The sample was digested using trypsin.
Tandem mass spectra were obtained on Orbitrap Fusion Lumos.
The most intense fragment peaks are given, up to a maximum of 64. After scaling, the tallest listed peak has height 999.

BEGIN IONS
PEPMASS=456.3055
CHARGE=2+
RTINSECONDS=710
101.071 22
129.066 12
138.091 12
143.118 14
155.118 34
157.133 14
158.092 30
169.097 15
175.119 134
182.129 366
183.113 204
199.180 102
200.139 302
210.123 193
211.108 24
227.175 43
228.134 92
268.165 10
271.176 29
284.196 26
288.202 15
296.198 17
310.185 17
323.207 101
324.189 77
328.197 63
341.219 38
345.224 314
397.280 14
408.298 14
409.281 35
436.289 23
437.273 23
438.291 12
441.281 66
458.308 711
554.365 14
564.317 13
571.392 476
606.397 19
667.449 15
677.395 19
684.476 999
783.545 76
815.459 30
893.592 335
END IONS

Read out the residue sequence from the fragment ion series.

A neutral mass of 910.596 Da follows from the precursor at m/z 456.3055 with charge 2+.

The y-ion series, read from the C-terminus, with a start of 19.018 (water plus a proton):
y1 175.119: +156.101 = R
y2 288.202: +113.083 = L/I
y3 345.224: +57.022 = G
y4 458.308: +113.084 = L/I
y5 571.392: +113.084 = L/I
y6 684.476: +113.084 = L/I
y7 783.545: +99.069 = V
Difference between MH+ and the last y ion: 128.06 = Q

The b-ion series, read from the N-terminus, with a start of 1.007 (one proton):
b2 228.134: +227.127 = maybe A + R, or L/I + N, or Q + V; order not shown
b3 341.219: +113.085 = L/I

Matched to QVLILGLR, 910.596 Da calc. Telling L from I takes more than these masses.

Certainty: very strong, 99%
Peak labels: 101.071 -> a1, 158.092 -> y1-NH3, 175.119 -> y1, 199.180 -> int LI-CO, 200.139 -> a2, 210.123 -> b2-H2O, 211.108 -> b2-NH3, 227.175 -> int LI, 228.134 -> b2, 271.176 -> y2-NH3, 284.196 -> int ILG, 288.202 -> y2, 323.207 -> b3-H2O, 324.189 -> b3-NH3, 328.197 -> y3-NH3, 341.219 -> b3, 345.224 -> y3, 397.280 -> int LILG, 436.289 -> b4-H2O, 437.273 -> b4-NH3, 441.281 -> y4-NH3, 458.308 -> y4, 554.365 -> y5-NH3, 571.392 -> y5, 606.397 -> b6-H2O, 667.449 -> y6-NH3, 684.476 -> y6, 783.545 -> y7